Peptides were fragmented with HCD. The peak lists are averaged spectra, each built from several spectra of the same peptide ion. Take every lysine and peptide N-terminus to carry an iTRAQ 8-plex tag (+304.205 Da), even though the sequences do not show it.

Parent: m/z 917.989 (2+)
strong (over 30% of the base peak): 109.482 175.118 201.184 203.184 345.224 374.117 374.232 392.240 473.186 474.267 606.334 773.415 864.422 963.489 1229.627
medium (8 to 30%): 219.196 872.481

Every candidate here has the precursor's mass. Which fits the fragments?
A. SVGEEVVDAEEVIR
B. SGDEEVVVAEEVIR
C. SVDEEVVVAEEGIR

Candidate C: SVDEEVVVAEEGIR. Ion types: b and y; matched: 2 for A, 2 for B and 10 for C.

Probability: 99%
Matched peaks:
175.118	y1
345.224	y3
374.117	internal-DEE
392.240	b1
473.186	internal-VDEE
474.267	y4
606.334	b3
773.415	y7
864.422	b5
872.481	y8
963.489	b6
1229.627	y11